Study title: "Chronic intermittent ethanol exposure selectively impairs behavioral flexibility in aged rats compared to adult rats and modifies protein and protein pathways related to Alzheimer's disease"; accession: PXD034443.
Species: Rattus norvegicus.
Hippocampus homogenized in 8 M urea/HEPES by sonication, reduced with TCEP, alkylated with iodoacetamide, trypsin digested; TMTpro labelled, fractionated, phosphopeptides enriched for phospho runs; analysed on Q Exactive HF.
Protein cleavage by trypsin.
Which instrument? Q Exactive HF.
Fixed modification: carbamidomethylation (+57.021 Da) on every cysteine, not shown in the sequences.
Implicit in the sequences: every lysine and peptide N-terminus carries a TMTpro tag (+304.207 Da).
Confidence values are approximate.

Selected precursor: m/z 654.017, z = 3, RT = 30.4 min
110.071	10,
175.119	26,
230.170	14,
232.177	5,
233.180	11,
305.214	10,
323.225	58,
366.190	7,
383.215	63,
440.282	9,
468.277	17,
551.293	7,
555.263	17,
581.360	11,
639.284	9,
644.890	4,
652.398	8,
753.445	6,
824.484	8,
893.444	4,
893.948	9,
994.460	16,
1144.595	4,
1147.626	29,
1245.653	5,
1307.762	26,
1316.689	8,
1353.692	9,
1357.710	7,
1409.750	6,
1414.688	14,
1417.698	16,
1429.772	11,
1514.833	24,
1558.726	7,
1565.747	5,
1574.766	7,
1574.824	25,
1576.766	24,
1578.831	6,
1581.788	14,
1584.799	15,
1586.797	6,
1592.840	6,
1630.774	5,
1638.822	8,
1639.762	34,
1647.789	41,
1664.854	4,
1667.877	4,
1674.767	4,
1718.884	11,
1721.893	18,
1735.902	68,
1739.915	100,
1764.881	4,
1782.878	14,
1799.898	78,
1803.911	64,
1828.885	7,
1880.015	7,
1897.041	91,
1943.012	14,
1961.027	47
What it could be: {"NKDENAETQFR": 0.90}
PTMs: only the fixed ones
Calculated monoisotopic mass: 1959.0307 Da
Bond coverage: 3 of 10
Protein match: DnaJ homolog subfamily C member 1 (Dnajc1, F1LVX1)
Order not shown by the fragments: N1-D3, E4-E7, T8-F10
Assigned peaks: 175.12 (y1), 994.46 (y8), 305.21 (intact tag), 551.29 (y4), 1409.75 (b7)